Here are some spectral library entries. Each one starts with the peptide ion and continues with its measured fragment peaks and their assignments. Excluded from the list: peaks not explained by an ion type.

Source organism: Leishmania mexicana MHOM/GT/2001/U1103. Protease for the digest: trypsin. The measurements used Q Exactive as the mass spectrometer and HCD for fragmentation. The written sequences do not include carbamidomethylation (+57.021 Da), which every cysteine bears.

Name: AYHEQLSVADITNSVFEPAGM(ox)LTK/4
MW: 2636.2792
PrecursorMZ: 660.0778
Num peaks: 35
187.1079 11 internal SV
201.1231 20 internal LS
216.0976 16 internal TN
226.1182 13 internal PAG
248.1604 13 y2
249.1232 15 internal FE-CO
267.1089 14 internal HE
277.1181 16 internal FE
285.1190 30 internal TNS-H2O
303.1295 15 internal TNS
354.1550 11 b3-H2O
367.1996 26 y7++
372.1660 30 b3
373.1549 20 internal PAGM(ox)
486.2388 12 internal PAGM(ox)L
501.2090 27 b4
501.3022 18 y5-CH4SO
565.3011 23 y5
572.3397 16 y6-CH4SO
629.2672 45 b5
636.3392 21 y6
669.3928 100 y7-CH4SO
733.3911 99 y7
742.3503 41 b6
811.3721 42 b7-H2O
829.3845 36 b7
844.4246 11 y8-H2O
862.4322 11 y8
910.4416 28 b8-H2O
928.4500 15 b8
945.5038 29 y9-CH4SO
999.4907 14 b9
1009.5007 27 y9
1114.5150 49 b10
1227.6023 12 b11
Assignment confidence: 0.99